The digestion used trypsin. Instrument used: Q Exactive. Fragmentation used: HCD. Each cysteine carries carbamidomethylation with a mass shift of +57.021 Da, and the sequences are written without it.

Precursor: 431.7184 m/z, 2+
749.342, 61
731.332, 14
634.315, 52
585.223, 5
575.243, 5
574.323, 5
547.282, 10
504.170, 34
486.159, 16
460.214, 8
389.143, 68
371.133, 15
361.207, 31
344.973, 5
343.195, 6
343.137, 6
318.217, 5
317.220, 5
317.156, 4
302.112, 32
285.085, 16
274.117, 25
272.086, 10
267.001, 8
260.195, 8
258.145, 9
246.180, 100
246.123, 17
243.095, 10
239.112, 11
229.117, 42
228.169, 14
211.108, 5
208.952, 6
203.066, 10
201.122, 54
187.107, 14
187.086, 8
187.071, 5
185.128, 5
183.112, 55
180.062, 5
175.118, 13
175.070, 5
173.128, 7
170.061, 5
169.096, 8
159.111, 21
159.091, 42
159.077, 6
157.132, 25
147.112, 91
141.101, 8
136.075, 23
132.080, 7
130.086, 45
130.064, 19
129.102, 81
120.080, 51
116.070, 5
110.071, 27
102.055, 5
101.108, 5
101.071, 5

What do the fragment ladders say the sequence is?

With a charge of 2+, the precursor at m/z 431.7184 amounts to 861.422 Da as a neutral molecule.

Stepping through the y ions from the C-terminus, beginning from water plus a proton (19.018):
y1 147.112: +128.094 = K
y2 246.180: +99.068 = V
y3 361.207: +115.027 = D
y4 547.282: +186.075 = W
y5 634.315: +87.033 = S
y6 749.342: +115.027 = D
Remaining mass between the last y ion and MH+: 113.09 = L/I

LDSWDVK matches; calculated mass 861.423 Da. Telling L from I takes more than these masses.

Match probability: 99%
Marked peaks: 101.108 is K immonium; 129.102 is y1-H2O; 130.086 is y1-NH3; 147.112 is y1; 159.091 is W immonium; 175.070 is int. DS-CO; 201.122 is a2; 203.066 is int. DS; 211.108 is b2-H2O; 228.169 is y2-H2O; 229.117 is b2; 246.123 is int. SW-CO; 246.180 is y2; 274.117 is int. SW; 302.112 is int. WD; 343.195 is y3-H2O; 361.207 is y3; 371.133 is int. DSW-H2O; 389.143 is int. DSW; 504.170 is int. DSWD; 547.282 is y4; 634.315 is y5; 731.332 is y6-H2O; 749.342 is y6